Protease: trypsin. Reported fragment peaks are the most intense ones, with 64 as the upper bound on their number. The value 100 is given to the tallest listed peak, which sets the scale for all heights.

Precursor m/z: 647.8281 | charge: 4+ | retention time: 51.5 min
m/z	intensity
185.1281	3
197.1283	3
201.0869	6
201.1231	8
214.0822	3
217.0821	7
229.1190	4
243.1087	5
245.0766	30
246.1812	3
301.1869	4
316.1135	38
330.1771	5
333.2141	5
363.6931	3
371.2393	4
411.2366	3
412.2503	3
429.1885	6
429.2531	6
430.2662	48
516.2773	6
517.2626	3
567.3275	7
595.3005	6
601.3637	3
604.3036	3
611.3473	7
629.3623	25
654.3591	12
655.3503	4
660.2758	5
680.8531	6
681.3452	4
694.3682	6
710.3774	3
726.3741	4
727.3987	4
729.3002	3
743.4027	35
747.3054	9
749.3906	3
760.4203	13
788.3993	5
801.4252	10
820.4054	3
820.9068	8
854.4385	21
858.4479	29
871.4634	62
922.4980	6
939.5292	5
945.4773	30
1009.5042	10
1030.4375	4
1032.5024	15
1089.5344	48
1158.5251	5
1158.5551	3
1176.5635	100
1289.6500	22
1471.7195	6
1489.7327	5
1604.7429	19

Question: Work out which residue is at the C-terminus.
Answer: Lysine (K).

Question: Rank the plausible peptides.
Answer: SGGKVSLNQIDEALSGSSGFSHPSVK, 0.99

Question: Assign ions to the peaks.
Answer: {"185.1281": "int. AL", "201.0869": "int. EA", "201.1231": "int. SL", "217.0821": "int. DE-CO", "229.1190": "int. ID", "243.1087": "int. NQ", "245.0766": "int. DE", "246.1812": "y(2)", "316.1135": "int. DEA", "330.1771": "b(4)", "333.2141": "y(3)", "363.6931": "b(8)-NH3++", "411.2366": "b(5)-H2O", "429.1885": "int. GFSH", "430.2662": "y(4)", "516.2773": "b(6)", "567.3275": "y(5)", "601.3637": "a(7)", "611.3473": "b(7)-H2O", "629.3623": "b(7)", "654.3591": "y(6)", "680.8531": "y(14)++", "726.3741": "b(8)-NH3", "743.4027": "b(8)", "801.4252": "y(7)", "854.4385": "b(9)-NH3", "858.4479": "y(8)", "871.4634": "b(9)", "945.4773": "y(9)", "1032.5024": "y(10)", "1089.5344": "y(11)", "1158.5551": "y(12)-H2O", "1176.5635": "y(12)", "1289.6500": "y(13)", "1471.7195": "y(15)-H2O", "1489.7327": "y(15)", "1604.7429": "y(16)"}

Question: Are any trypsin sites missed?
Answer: Yes, 1; the enzyme did not cut after K4.

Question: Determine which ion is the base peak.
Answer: m/z 1176.5635 is identified as y(12), representing the last 12 residues (SGSSGFSHPSVK), charge 1+.